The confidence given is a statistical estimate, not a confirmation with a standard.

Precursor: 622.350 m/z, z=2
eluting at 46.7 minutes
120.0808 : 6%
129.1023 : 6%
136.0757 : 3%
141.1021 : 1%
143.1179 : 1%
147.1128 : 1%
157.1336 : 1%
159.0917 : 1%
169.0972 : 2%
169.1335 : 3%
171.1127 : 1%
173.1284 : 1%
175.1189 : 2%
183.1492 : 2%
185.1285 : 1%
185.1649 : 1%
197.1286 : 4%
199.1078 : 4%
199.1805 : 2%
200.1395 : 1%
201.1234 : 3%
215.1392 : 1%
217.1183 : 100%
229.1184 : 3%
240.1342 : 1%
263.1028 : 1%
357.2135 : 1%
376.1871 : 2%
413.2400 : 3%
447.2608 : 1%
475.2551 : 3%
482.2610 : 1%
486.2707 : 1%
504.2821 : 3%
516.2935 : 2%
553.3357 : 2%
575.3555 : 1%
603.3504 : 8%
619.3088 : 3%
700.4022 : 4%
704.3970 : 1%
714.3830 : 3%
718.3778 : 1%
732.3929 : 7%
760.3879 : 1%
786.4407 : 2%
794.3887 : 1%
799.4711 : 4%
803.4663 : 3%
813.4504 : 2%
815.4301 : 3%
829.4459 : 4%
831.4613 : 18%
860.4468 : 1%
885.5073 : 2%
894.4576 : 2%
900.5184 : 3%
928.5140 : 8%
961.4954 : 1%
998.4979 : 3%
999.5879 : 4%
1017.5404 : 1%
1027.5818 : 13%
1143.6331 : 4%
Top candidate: VEKFDLVPVPT
Certainty: 0.99
Could also be: none in contention
Elemental formula: C59H94N12O17; Intensity explained: 71%; Cleavages seen: 8 of 10; Peptide ends: one end was not made by the enzyme; Residues the ladder does not order: V1-E2, P10-T11
Labelled peaks:
| m/z | ion |
|---|---|
| 217.1183 | y2 |
| 413.2400 | y4 |
| 229.1184 | b2 |
| 357.2135 | b3 |
| 504.2821 | b4 |
| 619.3088 | b5 |
| 732.3929 | b6 |
| 831.4613 | b7 |
| 928.5140 | b8 |
| 1027.5818 | b9 |
| 199.1078 | y2-H2O |
| 486.2707 | b4-H2O |
| 714.3830 | b6-H2O |
| 813.4504 | b7-H2O |
| 201.1234 | a2 |
| 704.3970 | a6 |
| 803.4663 | a7 |
| 900.5184 | a8 |
| 999.5879 | a9 |
| 169.1335 | internal VP-CO |
| 197.1286 | internal VP |
| 263.1028 | internal FD |
| 376.1871 | internal FDL |
| 475.2551 | internal FDLV |
| 120.0808 | imm(F) |

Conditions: In terms of species, the sample is from Homo sapiens. Protease used: trypsin. The measurements used Orbitrap Fusion Lumos as the mass spectrometer and HCD for fragmentation.